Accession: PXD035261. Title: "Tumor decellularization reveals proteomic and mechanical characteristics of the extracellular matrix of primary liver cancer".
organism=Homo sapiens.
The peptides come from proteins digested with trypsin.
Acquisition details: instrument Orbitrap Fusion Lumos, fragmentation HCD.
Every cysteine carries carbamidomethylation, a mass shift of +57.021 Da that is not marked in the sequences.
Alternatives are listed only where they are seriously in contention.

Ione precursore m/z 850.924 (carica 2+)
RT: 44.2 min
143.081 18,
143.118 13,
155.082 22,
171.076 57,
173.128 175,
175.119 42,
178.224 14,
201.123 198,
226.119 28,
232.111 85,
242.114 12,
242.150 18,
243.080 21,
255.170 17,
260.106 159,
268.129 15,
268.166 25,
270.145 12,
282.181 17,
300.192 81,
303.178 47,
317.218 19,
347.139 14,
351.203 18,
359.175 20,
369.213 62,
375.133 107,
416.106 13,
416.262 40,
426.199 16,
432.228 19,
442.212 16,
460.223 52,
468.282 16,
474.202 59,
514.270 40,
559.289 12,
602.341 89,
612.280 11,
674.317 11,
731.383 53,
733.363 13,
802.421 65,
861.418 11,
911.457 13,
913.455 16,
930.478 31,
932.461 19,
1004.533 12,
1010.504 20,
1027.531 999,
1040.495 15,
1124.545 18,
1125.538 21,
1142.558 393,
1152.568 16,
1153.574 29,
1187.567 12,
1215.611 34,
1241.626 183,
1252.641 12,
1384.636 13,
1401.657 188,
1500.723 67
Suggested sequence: SIVCVDPQAEWIQR (prob. 0.99)
Modifications: only the fixed ones | Intensity explained: 86% | Bond coverage: 12 of 13 | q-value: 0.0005 | From protein: C-X-C motif chemokine 13 (CXCL13, O43927) | Protein positions: 73-86 | Precursor neutral mass: 1699.833 Da
Matched peaks:
143.081 18 = ?,
143.118 13 = ?,
155.082 22 = ?,
171.076 57 = ?,
173.128 175 = a2,
175.119 42 = y1,
178.224 14 = ?,
201.123 198 = b2,
226.119 28 = internal PQ,
232.111 85 = internal VC-28,
242.114 12 = ?,
242.150 18 = internal IQ,
243.080 21 = ?,
255.170 17 = ?,
260.106 159 = internal VC,
268.129 15 = ?,
268.166 25 = ?,
270.145 12 = ?,
282.181 17 = b3-18,
300.192 81 = b3,
303.178 47 = y2,
317.218 19 = ?,
347.139 14 = ?,
351.203 18 = ?,
359.175 20 = internal VCV,
369.213 62 = ?,
375.133 107 = internal CVD,
416.106 13 = ?,
416.262 40 = y3,
426.199 16 = internal PQAE,
432.228 19 = a4,
442.212 16 = b4-18,
460.223 52 = b4,
468.282 16 = ?,
474.202 59 = internal VCVD,
514.270 40 = y8(2+),
559.289 12 = b5,
602.341 89 = y4,
612.280 11 = internal PQAEW,
674.317 11 = b6,
731.383 53 = y5,
733.363 13 = ?,
802.421 65 = y6,
861.418 11 = ?,
911.457 13 = ?,
913.455 16 = y7-17,
930.478 31 = y7,
932.461 19 = ?,
1004.533 12 = ?,
1010.504 20 = y8-17,
1027.531 999 = y8,
1040.495 15 = ?,
1124.545 18 = y9-18,
1125.538 21 = y9-17,
1142.558 393 = y9,
1152.568 16 = ?,
1153.574 29 = ?,
1187.567 12 = ?,
1215.611 34 = ?,
1241.626 183 = y10,
1252.641 12 = ?,
1384.636 13 = y11-17,
1401.657 188 = y11,
1500.723 67 = y12